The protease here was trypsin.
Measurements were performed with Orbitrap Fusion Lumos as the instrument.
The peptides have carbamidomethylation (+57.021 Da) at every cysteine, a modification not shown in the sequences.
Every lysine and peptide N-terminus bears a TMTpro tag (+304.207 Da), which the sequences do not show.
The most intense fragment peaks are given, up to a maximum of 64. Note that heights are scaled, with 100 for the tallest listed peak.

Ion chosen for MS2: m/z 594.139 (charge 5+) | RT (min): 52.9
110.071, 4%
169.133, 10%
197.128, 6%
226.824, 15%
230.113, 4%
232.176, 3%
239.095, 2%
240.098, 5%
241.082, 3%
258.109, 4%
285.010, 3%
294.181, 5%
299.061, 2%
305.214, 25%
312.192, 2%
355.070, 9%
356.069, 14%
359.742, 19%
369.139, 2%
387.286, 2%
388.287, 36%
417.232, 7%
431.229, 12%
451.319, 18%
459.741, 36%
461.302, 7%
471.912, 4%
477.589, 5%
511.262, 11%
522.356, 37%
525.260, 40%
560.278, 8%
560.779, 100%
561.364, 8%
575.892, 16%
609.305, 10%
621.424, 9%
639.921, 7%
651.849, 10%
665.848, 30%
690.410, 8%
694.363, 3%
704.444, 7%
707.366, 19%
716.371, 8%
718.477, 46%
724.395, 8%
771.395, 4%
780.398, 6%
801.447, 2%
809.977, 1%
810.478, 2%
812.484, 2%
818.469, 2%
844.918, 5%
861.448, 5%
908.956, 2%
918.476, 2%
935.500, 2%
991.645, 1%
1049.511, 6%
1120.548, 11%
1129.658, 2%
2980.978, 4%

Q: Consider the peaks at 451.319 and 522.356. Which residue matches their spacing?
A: For a gap of 71.037, the match is alanine (A), with residue mass 71.037.

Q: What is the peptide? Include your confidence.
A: YQQHGMAPLTQEQKPVAK
Est. probability: 99%

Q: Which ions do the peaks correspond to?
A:
y1 451.32
y2 522.36
y3 621.42
y4 718.48
y4++ 359.74
y5++ 575.89
y6++ 639.92
y7++ 704.44
b3 724.40
b4 861.45
b4++ 431.23
b5 918.48
b5++ 459.74
b6 1049.51
b6++ 525.26
b7 1120.55
b7++ 560.78
b8++ 609.31
b9++ 665.85
b10++ 716.37
b11++ 780.40
b12++ 844.92
b13++ 908.96
y9-NH3++ 810.48
b3-NH3 707.37
b11-H2O++ 771.40
int(PV-CO) 169.13
int(PV) 197.13
int(TQ) 230.11
int(QE-H2O) 240.10
int(QE) 258.11
int(PLT-H2O) 294.18
int(PLT) 312.19
int(QK) 561.36
int(EQK) 690.41
int(QEQK) 818.47
immonium H 110.07
cleaved tag 305.21